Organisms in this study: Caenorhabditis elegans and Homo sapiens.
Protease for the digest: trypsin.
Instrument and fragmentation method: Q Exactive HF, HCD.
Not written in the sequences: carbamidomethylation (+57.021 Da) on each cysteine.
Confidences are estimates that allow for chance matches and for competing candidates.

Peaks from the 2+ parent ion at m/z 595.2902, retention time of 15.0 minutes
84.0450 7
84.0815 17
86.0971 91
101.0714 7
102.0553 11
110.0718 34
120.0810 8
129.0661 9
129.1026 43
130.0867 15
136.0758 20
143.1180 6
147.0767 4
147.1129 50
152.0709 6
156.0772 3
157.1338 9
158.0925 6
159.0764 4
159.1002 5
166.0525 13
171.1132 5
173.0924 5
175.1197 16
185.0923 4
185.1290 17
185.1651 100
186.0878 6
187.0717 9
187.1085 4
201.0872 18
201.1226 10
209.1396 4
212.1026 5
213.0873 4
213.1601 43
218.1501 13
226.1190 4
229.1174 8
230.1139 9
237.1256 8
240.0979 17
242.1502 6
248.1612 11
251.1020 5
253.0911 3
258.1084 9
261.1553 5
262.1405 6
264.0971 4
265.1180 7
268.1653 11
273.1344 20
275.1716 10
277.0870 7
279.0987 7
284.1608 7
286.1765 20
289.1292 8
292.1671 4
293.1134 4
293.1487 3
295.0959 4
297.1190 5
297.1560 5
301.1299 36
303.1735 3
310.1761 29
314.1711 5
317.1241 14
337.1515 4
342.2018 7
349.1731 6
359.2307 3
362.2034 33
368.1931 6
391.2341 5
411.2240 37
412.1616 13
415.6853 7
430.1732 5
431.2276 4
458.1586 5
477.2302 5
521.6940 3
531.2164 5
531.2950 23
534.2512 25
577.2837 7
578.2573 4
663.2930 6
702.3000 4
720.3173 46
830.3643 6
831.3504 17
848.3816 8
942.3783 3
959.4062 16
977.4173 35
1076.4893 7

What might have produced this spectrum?
- IVEQGEGDSGAK [99%]

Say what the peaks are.
immonium E-H2O	84.0450
immonium K-NH3	84.0815
immonium L/I	86.0971
immonium Q	101.0714
immonium E	102.0553
int GA	129.0661
y1-H2O	129.1026
y1-NH3	130.0867
y1	147.1129
int QG-CO	158.0925
int GE-CO	159.0764
a2	185.1651
int QG	186.0878
int GE	187.0717
y2-NH3	201.1226
b2	213.1601
y2	218.1501
int VE	229.1174
int EQ-CO	230.1139
int EQ-H2O	240.0979
int EQ	258.1084
y3	275.1716
b3	342.2018
y4	362.2034
y9-H2O++	415.6853
y5	477.2302
y6	534.2512
y7	663.2930
y8-H2O	702.3000
y8	720.3173
y9-H2O	830.3643
y9-NH3	831.3504
y9	848.3816
y10-H2O	959.4062
y10	977.4173
y11	1076.4893